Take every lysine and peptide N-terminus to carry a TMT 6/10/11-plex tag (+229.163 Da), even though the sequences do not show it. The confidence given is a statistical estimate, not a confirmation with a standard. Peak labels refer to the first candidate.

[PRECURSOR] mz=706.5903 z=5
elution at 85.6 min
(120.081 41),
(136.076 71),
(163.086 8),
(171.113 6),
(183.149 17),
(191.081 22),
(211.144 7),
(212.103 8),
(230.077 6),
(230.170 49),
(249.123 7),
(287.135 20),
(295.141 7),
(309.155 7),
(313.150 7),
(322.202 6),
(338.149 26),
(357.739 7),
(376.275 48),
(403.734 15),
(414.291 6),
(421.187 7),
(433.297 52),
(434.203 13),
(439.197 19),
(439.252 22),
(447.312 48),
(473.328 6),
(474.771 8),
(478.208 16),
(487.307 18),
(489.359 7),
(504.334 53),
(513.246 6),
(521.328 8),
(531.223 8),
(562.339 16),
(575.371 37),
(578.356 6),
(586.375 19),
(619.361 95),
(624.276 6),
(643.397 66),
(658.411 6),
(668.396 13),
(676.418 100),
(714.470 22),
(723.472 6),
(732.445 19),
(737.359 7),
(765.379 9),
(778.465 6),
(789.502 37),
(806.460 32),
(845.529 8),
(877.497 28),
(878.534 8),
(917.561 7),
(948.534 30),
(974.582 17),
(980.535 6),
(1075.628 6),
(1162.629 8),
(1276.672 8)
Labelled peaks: y1 +K 376.275 | y2 +A 447.312 | y3 +D 562.339 | y4 +G 619.361 | y5 +L 732.445 | y6 +L 845.529 | b3 +SLG 487.307 | b4 +V 586.375 | b5 +G 643.397 | b6 +Y 806.460 | b7 +A 877.497 | b8 +A 948.534 | b10 +VD 1162.629 | b11 +N 1276.672 | a6 778.465 | internal-LG 171.113 | internal-PI-CO 183.149 | internal-PI 211.144 | internal-NP 212.103 | internal-DN 230.077 | internal-NTA 287.135 | internal-PNT-H2O 295.141 | internal-PNT 313.150 | internal-YK 521.328 | internal-PNTAM(+15.99) 531.223 | internal-FYK 668.396 | internal-PIFYK 878.534 | imm. F 120.081 | imm. Y 136.076 | intact tag 230.170
First choice: SLGVGYAAVDNPIFYKPNTAM(+15.99)LLGDAK - 0.99
Chemical formula: C153[13C]12H261N34[15N]3O45S
Theoretical neutral mass: 3527.9307 Da
Mass error: -4.4 ppm
Intensity explained: 55%
Bond coverage: 14 of 26
Measured neutral mass: 3527.915 Da
Residues whose order the peaks leave open: S1-G3, V9-D10, P12-M21

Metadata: Species of origin: Equus caballus. Conditions of this sample: strain: Warmblood; material: gluteus medius muscle; mixed groups: myofibrillar myopathy and control horses in one TMT10 set; extract: RIPA buffer protein extract, tryptic peptides. The protease here was trypsin. MS/MS acquired on Q Exactive HF.